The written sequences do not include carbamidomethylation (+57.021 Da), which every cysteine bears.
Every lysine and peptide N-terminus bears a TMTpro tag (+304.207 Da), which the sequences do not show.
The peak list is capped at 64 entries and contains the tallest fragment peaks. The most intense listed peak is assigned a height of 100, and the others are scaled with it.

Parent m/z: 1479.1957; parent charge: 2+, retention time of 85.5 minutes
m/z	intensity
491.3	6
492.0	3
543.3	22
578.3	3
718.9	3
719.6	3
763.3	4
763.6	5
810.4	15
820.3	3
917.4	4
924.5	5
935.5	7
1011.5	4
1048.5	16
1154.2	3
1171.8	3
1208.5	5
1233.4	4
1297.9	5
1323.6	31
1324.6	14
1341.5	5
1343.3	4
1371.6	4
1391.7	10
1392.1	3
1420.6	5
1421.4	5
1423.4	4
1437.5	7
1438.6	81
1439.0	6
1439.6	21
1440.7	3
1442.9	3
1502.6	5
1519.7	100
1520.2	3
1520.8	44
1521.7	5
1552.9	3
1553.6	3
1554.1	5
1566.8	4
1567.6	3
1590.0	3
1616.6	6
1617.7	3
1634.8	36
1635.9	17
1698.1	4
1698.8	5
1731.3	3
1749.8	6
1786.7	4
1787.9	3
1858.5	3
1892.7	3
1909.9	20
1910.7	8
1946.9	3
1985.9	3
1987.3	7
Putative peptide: WSGQTAICDN(+0.98)GAGYCSNPGIPIGTR (99%)
Elemental formula: C119[13C]7H194N34[15N]2O42S2
Monoisotopic mass: 2956.3768 Da
Error: +0.0 ppm
Bonds covered: 14 of 24
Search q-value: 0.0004
Precursor neutral mass: 2956.377 Da
Residues whose order the peaks leave open: G3-Q4, T5-A6, G11-A12, G13-Y14, P18-I20, P21-R25
Matched peaks:
1519.7	y15
1438.6	b10
1634.8	y16
1323.6	b9
543.3	y5
1909.9	y18
1635.9	y16 M+1
1048.5	b7
810.4	y8
1324.6	b9 M+1
1391.7	y13
1910.7	y18 M+1
935.5	b6
1749.8	y17
491.3	b1
1420.6	b10-H2O
924.5	y9
1208.5	b8
1566.8	b12
917.4	b6-H2O
763.3	b4
1786.7	b14
1011.5	y10
1567.6	b12 M+1
578.3	b2
1787.9	b14 M+1
1892.7	y18-NH3
1946.9	b15

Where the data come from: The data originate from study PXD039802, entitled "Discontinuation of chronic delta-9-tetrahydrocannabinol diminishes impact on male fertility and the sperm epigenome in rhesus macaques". The sample was sourced from Macaca mulatta. Adult male rhesus macaques consumed daily THC edibles with stepwise dose increases, then stopped THC; each animal served as its own control. Seminal fluid was sampled before THC, at moderate and heavy THC doses, and after discontinuation, and compared by TMT quantitative proteomics. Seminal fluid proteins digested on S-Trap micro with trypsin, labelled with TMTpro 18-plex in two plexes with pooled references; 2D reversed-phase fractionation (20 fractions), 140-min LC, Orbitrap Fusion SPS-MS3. Experimental condition: run type: fraction series; material: seminal fluid; mixed conditions: pre-THC, moderate THC, heavy THC and post-discontinuation samples plus pooled reference. Proteolytic enzyme: trypsin. Acquisition was done on Orbitrap Fusion. Fragment tolerance: 0.5 m/z.